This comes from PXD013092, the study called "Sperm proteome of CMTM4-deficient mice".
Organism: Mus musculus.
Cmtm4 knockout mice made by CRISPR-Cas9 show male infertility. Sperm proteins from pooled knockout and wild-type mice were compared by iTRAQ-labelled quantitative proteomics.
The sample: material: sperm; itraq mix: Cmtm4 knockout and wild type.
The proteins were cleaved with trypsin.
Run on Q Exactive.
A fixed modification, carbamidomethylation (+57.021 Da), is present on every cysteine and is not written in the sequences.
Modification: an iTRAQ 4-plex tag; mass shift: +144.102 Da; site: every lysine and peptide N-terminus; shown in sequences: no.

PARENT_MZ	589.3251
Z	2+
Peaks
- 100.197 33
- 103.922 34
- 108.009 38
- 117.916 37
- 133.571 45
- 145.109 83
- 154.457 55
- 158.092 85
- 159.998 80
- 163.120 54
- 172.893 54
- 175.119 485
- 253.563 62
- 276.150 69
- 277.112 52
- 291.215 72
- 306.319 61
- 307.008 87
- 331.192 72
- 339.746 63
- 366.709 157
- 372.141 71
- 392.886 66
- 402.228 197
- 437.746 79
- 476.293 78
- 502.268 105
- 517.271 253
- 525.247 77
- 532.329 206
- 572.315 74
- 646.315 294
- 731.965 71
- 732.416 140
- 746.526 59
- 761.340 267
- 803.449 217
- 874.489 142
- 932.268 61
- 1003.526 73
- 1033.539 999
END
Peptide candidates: {"KDEAAAER": "99%"}
Mods: only the fixed ones
Molecular formula: C43[13C]6H84N14[15N]2O17
Calculated mass: 1176.6342 Da
Matched intensity: 52%
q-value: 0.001
Order taken from the database: none
Labelled peaks: 175.12: y1 +R, 517.27: y5, 646.32: y6 +E, 761.34: y7 +D, 532.33: b2 +KD, 732.42: b4 +EA, 366.71: b4++, 803.45: b5 +A, 402.23: b5++, 874.49: b6 +A, 437.75: b6++, 1003.53: b7 +E, 502.27: b7++, 158.09: y1-NH3, 145.11: intact tag